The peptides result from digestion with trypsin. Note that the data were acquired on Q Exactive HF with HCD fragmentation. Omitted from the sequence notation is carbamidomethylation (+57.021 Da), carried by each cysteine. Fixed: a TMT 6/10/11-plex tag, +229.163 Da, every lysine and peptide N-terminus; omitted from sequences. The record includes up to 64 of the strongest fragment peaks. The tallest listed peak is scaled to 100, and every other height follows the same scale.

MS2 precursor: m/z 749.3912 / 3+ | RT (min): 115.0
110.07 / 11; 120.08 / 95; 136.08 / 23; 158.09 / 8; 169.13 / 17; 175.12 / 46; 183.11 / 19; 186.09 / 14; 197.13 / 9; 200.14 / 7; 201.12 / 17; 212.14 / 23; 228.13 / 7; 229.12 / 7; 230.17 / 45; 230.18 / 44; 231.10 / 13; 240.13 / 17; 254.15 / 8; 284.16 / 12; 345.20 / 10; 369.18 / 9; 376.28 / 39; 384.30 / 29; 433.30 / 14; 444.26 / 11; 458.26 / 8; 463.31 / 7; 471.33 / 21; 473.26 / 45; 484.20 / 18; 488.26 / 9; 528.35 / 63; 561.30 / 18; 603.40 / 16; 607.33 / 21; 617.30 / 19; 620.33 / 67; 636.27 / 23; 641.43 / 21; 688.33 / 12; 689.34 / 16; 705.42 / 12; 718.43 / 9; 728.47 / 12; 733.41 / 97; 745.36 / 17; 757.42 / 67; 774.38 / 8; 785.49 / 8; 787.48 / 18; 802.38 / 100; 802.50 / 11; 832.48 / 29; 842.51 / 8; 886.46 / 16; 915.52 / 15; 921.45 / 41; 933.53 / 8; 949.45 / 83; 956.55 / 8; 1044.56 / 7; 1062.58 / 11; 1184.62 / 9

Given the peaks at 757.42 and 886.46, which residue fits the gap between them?
Gap: 129.04 | Match: glutamate (E) | Residue mass: 129.04

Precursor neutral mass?
Applying (m/z − 1.00728) × 3 yields 2245.152 Da.

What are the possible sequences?
EEEAGGFIANLEPVSLADR
Est. probability: 99%

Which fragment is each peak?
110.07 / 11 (?); 120.08 / 95 (imm F); 136.08 / 23 (?); 158.09 / 8 (y1-NH3); 169.13 / 17 (?); 175.12 / 46 (y1); 183.11 / 19 (?); 186.09 / 14 (internal AGG); 197.13 / 9 (?); 200.14 / 7 (?); 201.12 / 17 (?); 212.14 / 23 (?); 228.13 / 7 (?); 229.12 / 7 (?); 230.17 / 45 (cleaved tag); 230.18 / 44 (?); 231.10 / 13 (?); 240.13 / 17 (?); 254.15 / 8 (?); 284.16 / 12 (internal PVS); 345.20 / 10 (?); 369.18 / 9 (?); 376.28 / 39 (?); 384.30 / 29 (?); 433.30 / 14 (?); 444.26 / 11 (?); 458.26 / 8 (?); 463.31 / 7 (?); 471.33 / 21 (?); 473.26 / 45 (?); 484.20 / 18 (?); 488.26 / 9 (b2); 528.35 / 63 (?); 561.30 / 18 (y5); 603.40 / 16 (?); 607.33 / 21 (?); 617.30 / 19 (b3); 620.33 / 67 (?); 636.27 / 23 (?); 641.43 / 21 (?); 688.33 / 12 (b4); 689.34 / 16 (?); 705.42 / 12 (?); 718.43 / 9 (?); 728.47 / 12 (?); 733.41 / 97 (?); 745.36 / 17 (b5); 757.42 / 67 (y7); 774.38 / 8 (a6); 785.49 / 8 (?); 787.48 / 18 (?); 802.38 / 100 (b6); 802.50 / 11 (?); 832.48 / 29 (?); 842.51 / 8 (?); 886.46 / 16 (y8); 915.52 / 15 (?); 921.45 / 41 (a7); 933.53 / 8 (?); 949.45 / 83 (b7); 956.55 / 8 (?); 1044.56 / 7 (?); 1062.58 / 11 (?); 1184.62 / 9 (y11)

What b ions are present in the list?
b2, b3, b4, b5, b6 and b7.